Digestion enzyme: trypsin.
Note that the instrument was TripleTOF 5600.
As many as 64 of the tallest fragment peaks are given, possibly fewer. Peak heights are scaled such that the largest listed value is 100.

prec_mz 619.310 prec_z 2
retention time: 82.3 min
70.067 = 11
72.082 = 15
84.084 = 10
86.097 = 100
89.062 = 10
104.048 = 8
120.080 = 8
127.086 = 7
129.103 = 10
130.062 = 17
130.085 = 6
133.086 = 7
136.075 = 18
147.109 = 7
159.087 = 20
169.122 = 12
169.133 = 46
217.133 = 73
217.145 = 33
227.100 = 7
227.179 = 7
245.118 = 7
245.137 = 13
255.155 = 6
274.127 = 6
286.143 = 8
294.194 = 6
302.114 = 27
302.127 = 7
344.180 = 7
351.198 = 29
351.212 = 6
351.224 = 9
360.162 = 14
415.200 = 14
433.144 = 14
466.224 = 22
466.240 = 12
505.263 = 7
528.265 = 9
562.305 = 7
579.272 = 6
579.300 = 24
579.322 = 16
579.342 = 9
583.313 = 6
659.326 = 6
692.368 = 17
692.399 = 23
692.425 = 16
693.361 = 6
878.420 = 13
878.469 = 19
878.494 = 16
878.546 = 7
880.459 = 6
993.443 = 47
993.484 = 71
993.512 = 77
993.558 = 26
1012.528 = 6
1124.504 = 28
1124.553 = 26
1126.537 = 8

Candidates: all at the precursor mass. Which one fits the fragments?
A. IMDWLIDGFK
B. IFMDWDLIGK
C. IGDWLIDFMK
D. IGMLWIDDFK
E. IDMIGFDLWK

A, peptide IMDWLIDGFK. In terms of matched b and y ions, the counts are 11 for A, 2 for B, 3 for C, 2 for D and 5 for E.

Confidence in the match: 99%
Peaks accounted for: K-17 immonium at 84.084 | L/I immonium at 86.097 | F immonium at 120.080 | y1-18 at 129.103 | y1-17 at 130.085 | y1 at 147.109 | a2 at 217.133 | b2 at 245.137 | int IDG at 286.143 | y2 at 294.194 | y3 at 351.198 | b3 at 360.162 | int DWL at 415.200 | y4 at 466.224 | y5-17 at 562.305 | y5 at 579.322 | b5 at 659.326 | y6 at 692.399 | y7 at 878.469 | y8 at 993.512 | y9 at 1124.553